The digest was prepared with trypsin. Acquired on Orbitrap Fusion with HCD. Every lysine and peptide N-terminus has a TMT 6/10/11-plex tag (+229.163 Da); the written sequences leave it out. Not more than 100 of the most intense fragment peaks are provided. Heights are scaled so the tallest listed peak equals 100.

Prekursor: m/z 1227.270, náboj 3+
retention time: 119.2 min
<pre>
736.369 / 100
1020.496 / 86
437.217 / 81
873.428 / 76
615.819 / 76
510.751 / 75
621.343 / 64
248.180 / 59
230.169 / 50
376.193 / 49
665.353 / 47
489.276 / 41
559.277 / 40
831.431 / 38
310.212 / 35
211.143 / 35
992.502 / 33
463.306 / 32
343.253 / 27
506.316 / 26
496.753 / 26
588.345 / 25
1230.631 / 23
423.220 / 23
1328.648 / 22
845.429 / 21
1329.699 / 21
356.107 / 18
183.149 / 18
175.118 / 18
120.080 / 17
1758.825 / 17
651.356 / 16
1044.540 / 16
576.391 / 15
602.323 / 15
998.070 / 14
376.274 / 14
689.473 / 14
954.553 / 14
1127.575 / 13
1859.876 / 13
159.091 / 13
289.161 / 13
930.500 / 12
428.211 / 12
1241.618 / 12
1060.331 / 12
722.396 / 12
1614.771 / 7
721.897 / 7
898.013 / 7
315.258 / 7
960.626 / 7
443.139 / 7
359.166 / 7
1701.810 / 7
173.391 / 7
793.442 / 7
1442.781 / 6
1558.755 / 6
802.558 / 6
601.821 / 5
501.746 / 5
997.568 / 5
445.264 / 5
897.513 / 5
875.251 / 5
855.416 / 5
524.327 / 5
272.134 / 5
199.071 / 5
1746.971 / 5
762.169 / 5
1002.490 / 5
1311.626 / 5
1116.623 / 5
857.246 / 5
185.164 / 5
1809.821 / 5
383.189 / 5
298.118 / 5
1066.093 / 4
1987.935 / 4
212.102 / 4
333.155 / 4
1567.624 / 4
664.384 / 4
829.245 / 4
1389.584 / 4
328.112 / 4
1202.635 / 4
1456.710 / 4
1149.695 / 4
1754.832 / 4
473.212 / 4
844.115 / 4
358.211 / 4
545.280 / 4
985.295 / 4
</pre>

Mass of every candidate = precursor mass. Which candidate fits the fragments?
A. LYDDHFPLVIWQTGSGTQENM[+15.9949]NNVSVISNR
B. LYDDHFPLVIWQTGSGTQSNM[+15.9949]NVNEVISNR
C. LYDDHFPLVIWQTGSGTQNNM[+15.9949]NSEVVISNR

LYDDHFPLVIWQTGSGTQSNM[+15.9949]NVNEVISNR, choice B. Counting the matched b and y ions gives 20 for A, 23 for B and 20 for C.

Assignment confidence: 98%
Annotation: {"175.118": "y1", "289.161": "y2", "376.193": "y3", "489.276": "y4", "588.345": "y5", "831.431": "y7", "930.500": "y8", "1044.540": "y9", "343.253": "b1", "506.316": "b2", "621.343": "b3", "736.369": "b4", "873.428": "b5", "437.217": "b5(2+)", "1020.496": "b6", "510.751": "b6(2+)", "559.277": "b7(2+)", "1230.631": "b8", "615.819": "b8(2+)", "1329.699": "b9", "665.353": "b9(2+)", "1442.781": "b10", "721.897": "b10(2+)", "272.134": "y2-NH3", "359.166": "y3-NH3", "1127.575": "y10-CH4SO", "1241.618": "y11-CH4SO", "1328.648": "y12-CH4SO", "1456.710": "y13-CH4SO", "1614.771": "y15-CH4SO", "1701.810": "y16-CH4SO", "1758.825": "y17-CH4SO", "1859.876": "y18-CH4SO", "1987.935": "y19-CH4SO", "855.416": "b5-H2O", "428.211": "b5-H2O(2+)", "1002.490": "b6-H2O", "501.746": "b6-H2O(2+)", "992.502": "b15-H2O(2+)", "315.258": "a1", "845.429": "a5", "1202.635": "a8", "183.149": "internal-PL-CO", "211.143": "internal-PL", "310.212": "internal-PLV", "358.211": "internal-FPL", "473.212": "internal-WQTG", "120.080": "imm. F", "159.091": "imm. W", "230.169": "whole tag", "722.396": "b10(2+) isotope"}